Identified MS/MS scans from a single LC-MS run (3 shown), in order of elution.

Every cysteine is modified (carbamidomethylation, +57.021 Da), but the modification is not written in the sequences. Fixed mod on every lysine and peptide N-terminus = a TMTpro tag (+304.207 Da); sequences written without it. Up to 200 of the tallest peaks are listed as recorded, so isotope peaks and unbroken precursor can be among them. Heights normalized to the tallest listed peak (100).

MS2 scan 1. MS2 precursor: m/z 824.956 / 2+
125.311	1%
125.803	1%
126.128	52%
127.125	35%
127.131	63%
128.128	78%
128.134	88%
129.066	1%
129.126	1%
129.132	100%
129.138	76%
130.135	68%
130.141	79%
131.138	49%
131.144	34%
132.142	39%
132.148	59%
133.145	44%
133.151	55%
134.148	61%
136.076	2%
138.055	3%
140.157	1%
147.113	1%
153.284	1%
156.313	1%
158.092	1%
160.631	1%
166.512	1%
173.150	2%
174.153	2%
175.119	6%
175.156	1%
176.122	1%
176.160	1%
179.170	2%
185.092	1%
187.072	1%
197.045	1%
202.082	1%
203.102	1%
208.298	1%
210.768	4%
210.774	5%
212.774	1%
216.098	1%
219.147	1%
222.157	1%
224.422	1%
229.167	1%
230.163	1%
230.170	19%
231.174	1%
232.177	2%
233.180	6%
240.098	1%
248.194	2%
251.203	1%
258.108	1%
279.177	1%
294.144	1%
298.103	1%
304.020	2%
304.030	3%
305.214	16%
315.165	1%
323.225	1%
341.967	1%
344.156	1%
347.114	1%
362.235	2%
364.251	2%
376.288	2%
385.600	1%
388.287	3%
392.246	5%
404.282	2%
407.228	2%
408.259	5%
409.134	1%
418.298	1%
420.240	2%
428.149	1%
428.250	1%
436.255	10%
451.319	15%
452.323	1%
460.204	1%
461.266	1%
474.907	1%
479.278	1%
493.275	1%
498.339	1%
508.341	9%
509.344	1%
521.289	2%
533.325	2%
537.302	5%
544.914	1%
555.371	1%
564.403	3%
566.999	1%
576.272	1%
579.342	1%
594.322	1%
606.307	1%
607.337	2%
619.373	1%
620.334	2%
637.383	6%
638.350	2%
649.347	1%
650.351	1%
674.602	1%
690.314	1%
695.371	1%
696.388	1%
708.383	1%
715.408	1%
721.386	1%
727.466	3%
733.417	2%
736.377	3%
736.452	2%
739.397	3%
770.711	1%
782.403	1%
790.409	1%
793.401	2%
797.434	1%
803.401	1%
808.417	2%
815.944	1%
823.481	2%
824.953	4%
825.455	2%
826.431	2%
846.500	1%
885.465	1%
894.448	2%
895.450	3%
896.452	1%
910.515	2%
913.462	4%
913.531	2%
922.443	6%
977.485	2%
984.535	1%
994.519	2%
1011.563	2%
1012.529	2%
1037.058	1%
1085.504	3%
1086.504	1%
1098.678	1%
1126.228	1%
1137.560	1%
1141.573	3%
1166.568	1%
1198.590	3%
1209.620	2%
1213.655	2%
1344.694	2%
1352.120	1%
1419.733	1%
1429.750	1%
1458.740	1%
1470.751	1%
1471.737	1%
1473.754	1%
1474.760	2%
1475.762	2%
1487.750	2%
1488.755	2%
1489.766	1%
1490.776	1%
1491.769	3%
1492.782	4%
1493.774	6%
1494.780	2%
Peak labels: 451.319 (y1); 508.341 (y2); 637.383 (y3); 736.452 (y4); 910.515 (y6); 1011.563 (y7); 1213.655 (y9); 607.337 (y9^2+); 436.255 (b1); 537.302 (b2); 638.350 (b3); 739.397 (b4); 913.462 (b6); 1012.529 (b7); 1141.573 (b8); 1198.590 (b9); 619.373 (y3-18); 620.334 (b3-18); 721.386 (b4-18); 808.417 (b5-18); 895.450 (b6-18); 994.519 (b7-18); 408.259 (a1); 885.465 (a6); 984.535 (a7); 815.944 (prec-18^2+); 824.953 (prec^2+); 305.214 (intact tag); 126.128 (reporter ion); 127.125 (reporter ion); 127.131 (reporter ion); 128.128 (reporter ion); 128.134 (reporter ion); 129.126 (reporter ion); 129.132 (reporter ion); 129.138 (reporter ion); 130.135 (reporter ion); 130.141 (reporter ion); 131.138 (reporter ion); 131.144 (reporter ion); 132.142 (reporter ion); 132.148 (reporter ion); 133.145 (reporter ion); 133.151 (reporter ion); 134.148 (reporter ion); 452.323 (y1 13C); 509.344 (y2 13C); 825.455 (prec^2+ 13C); 896.452 (b6-18 13C)
Rank 1: MTTTSSVEGK [99%]
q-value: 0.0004
From protein: Dihydrofolate reductase (Dhfr, Q920D2)

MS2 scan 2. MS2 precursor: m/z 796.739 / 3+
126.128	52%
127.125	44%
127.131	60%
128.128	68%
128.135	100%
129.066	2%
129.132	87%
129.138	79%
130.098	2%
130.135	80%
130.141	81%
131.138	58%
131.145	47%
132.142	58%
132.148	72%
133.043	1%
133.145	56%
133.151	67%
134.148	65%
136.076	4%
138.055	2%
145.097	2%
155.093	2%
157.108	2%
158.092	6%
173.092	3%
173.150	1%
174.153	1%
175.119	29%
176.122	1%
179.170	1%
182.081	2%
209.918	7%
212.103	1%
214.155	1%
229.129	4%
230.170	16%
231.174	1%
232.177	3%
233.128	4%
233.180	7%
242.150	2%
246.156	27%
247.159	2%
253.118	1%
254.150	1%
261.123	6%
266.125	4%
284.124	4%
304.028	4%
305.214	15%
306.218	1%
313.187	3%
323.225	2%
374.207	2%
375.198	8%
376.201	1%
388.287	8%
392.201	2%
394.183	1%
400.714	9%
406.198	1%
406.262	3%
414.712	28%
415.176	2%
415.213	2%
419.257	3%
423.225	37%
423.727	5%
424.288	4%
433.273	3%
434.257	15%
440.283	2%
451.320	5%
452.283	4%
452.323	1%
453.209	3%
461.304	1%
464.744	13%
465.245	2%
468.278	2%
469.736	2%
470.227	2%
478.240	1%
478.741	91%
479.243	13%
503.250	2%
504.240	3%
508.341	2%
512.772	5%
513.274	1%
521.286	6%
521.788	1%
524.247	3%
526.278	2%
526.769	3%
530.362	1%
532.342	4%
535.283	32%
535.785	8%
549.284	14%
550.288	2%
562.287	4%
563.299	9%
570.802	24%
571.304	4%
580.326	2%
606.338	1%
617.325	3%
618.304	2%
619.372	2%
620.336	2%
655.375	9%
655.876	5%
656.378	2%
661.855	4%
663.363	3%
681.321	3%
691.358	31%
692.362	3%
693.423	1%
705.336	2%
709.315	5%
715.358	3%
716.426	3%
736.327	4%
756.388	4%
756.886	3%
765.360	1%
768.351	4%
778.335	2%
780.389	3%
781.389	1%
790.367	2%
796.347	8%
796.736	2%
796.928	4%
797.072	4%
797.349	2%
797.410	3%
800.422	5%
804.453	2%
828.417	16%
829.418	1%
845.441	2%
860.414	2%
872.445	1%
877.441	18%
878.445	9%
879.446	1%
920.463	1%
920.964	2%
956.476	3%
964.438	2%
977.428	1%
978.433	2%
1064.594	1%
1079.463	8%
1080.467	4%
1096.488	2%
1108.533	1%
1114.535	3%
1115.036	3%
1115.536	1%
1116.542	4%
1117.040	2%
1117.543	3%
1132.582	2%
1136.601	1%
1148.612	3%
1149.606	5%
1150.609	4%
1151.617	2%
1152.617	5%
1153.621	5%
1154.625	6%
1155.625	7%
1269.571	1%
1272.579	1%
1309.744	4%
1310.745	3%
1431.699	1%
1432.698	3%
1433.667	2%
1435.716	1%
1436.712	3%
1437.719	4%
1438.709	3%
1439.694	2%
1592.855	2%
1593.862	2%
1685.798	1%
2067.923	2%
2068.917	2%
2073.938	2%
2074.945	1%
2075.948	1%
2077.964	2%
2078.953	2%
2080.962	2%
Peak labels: 175.119 (y1); 246.156 (y2); 375.198 (y3); 504.240 (y4); 617.325 (y5); 780.389 (y6); 877.441 (y7); 1309.744 (y8); 655.375 (y8^2+); 1592.855 (y11); 920.463 (y13^2+); 434.257 (b1); 549.284 (b2); 709.315 (b3); 964.438 (b6); 1079.463 (b7); 756.388 (b8^2+); 157.108 (y1-18); 158.092 (y1-17); 229.129 (y2-17); 860.414 (y7-17); 778.335 (b4-18); 406.262 (a1); 521.286 (a2); 681.321 (a3); 796.736 (prec^3+); 284.124 (internal-PAD); 374.207 (internal-PYI); 406.198 (internal-YIE); 503.250 (internal-PYIE); 619.372 (internal-ADK); 693.423 (internal-KPY); 716.426 (internal-PADK); 133.043 (immonium C(cam)); 136.076 (immonium Y); 305.214 (intact tag); 126.128 (reporter ion); 127.125 (reporter ion); 127.131 (reporter ion); 128.128 (reporter ion); 128.135 (reporter ion); 129.132 (reporter ion); 129.138 (reporter ion); 130.135 (reporter ion); 130.141 (reporter ion); 131.138 (reporter ion); 131.145 (reporter ion); 132.142 (reporter ion); 132.148 (reporter ion); 133.145 (reporter ion); 133.151 (reporter ion); 134.148 (reporter ion); 176.122 (y1 13C); 247.159 (y2 13C); 306.218 (intact tag 13C); 376.201 (y3 13C); 550.288 (b2 13C); 655.876 (y8^2+ 13C); 656.378 (y8^2+ 13C2); 756.886 (b8^2+ 13C); 781.389 (y6 13C); 878.445 (y7 13C); 879.446 (y7 13C2); 920.964 (y13^2+ 13C); 1080.467 (b7 13C); 1310.745 (y8 13C); 1593.862 (y11 13C)
Rank 1: EDCSPADKPYIEEAR [99%]
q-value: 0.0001
From protein: Carboxymethylenebutenolidase homolog (Cmbl, Q7TP52)

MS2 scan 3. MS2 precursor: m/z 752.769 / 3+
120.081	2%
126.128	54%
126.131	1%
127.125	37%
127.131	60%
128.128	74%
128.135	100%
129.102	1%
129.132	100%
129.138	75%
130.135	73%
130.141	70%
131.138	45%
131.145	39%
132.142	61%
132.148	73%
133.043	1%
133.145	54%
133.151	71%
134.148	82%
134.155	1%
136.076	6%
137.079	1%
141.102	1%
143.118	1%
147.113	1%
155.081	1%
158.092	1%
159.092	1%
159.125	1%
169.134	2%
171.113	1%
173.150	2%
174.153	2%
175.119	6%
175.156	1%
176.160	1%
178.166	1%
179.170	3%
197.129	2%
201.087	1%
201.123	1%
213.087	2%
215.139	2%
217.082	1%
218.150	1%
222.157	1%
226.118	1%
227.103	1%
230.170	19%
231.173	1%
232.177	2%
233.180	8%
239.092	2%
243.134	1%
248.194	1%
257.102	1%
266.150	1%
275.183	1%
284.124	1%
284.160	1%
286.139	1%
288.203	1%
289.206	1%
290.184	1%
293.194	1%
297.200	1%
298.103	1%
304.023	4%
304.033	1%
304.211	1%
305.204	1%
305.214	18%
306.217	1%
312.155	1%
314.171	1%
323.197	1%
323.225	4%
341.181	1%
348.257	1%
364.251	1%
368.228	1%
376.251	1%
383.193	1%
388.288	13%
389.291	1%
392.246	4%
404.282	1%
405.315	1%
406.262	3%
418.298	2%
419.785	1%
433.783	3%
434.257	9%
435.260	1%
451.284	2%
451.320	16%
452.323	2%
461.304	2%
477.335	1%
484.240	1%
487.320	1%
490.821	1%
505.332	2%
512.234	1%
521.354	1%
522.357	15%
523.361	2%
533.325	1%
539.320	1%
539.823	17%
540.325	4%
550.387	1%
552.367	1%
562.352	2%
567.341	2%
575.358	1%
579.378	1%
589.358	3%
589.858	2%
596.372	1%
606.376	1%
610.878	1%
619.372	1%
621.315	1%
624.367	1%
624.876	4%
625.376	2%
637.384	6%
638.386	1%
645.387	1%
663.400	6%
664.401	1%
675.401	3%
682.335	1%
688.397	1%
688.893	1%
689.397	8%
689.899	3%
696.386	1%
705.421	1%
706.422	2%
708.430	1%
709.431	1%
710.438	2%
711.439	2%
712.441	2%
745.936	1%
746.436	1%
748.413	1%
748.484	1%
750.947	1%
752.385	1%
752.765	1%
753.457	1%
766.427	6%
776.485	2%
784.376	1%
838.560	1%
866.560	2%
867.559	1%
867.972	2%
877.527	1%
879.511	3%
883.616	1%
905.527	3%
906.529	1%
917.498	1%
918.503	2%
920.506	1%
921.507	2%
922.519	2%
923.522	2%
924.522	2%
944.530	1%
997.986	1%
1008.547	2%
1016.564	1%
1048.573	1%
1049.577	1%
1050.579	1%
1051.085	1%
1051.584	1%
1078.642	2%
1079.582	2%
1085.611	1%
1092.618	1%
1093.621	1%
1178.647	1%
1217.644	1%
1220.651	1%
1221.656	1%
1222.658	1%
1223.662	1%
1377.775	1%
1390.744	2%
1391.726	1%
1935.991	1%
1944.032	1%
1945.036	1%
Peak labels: 451.320 (y1); 522.357 (y2); 637.384 (y3); 766.427 (y4); 879.511 (y5); 1008.547 (y6); 1079.582 (y7); 1390.744 (y10); 434.257 (b1); 866.560 (b2); 433.783 (b2^2+); 1078.642 (b4); 539.823 (b4^2+); 589.358 (b5^2+); 624.876 (b6^2+); 1377.775 (b7); 689.397 (b7^2+); 745.936 (b8^2+); 867.972 (b10^2+); 505.332 (y2-17); 619.372 (y3-18); 748.413 (y4-18); 406.262 (a1); 838.560 (a2); 752.765 (prec^3+); 286.139 (internal-DVA); 312.155 (internal-PDV); 314.171 (internal-AEI); 383.193 (internal-PDVA); 512.234 (internal-PDVAE); 645.387 (internal-KPD); 305.214 (intact tag); 126.128 (reporter ion); 126.131 (reporter ion); 127.125 (reporter ion); 127.131 (reporter ion); 128.128 (reporter ion); 128.135 (reporter ion); 129.132 (reporter ion); 129.138 (reporter ion); 130.135 (reporter ion); 130.141 (reporter ion); 131.138 (reporter ion); 131.145 (reporter ion); 132.142 (reporter ion); 132.148 (reporter ion); 133.145 (reporter ion); 133.151 (reporter ion); 134.148 (reporter ion); 134.155 (reporter ion); 306.217 (intact tag 13C); 435.260 (b1 13C); 452.323 (y1 13C); 523.361 (y2 13C); 540.325 (b4^2+ 13C); 589.858 (b5^2+ 13C); 625.376 (b6^2+ 13C); 638.386 (y3 13C); 689.899 (b7^2+ 13C); 746.436 (b8^2+ 13C); 867.559 (b2 13C)
Rank 1: EKPDVAEIEDAK [99%]
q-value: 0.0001

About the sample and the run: Organism: Rattus norvegicus. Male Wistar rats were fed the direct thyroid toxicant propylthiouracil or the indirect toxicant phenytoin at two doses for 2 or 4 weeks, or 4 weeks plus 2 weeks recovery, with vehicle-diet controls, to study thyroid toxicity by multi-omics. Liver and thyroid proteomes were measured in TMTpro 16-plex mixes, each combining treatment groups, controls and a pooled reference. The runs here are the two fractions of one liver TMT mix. Sample conditions: strain: Wistar (RjHan:WI), male; material: liver; fraction: 2. The protein sample was treated with trypsin for digestion. Acquisition: HCD on Q Exactive HF.